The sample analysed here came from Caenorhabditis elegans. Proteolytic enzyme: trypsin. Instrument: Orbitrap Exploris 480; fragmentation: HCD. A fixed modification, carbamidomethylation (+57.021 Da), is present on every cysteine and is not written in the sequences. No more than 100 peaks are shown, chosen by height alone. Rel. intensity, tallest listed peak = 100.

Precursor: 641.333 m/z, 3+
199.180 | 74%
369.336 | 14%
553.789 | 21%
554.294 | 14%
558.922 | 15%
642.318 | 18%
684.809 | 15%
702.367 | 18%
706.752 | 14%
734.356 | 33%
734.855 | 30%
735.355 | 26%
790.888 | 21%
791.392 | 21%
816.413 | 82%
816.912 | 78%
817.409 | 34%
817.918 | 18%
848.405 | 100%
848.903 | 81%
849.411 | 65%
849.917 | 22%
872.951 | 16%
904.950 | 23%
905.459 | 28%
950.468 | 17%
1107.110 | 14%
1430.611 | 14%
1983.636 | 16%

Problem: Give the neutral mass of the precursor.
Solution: Applying (m/z − 1.00728) × 3 yields 1920.977 Da.

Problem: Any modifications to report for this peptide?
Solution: Yes, the peptide is modified: oxidation on M6.

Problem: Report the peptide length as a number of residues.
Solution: Residue count: 15.

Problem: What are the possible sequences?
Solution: LLDLVM[Oxidation]DRPWYEISR
Match confidence: 99%
Alternatives: n/a

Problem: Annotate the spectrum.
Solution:
m/z 950.468: y7+
m/z 553.789: y8++ +R
m/z 684.809: y10++ +M[Oxidation]D
m/z 734.356: y11++ +V
m/z 790.888: y12++ +L
m/z 848.405: y13++ +D
m/z 904.950: y14++ +L
m/z 816.413: b7+
m/z 872.951: y14-CH4SO++
m/z 199.180: a2+
m/z 554.294: y8++ isotope
m/z 734.855: y11++ isotope
m/z 735.355: y11++ 2nd isotope
m/z 791.392: y12++ isotope
m/z 817.409: b7+ isotope
m/z 848.903: y13++ isotope
m/z 849.411: y13++ 2nd isotope
m/z 849.917: y13++ 3rd isotope
m/z 905.459: y14++ isotope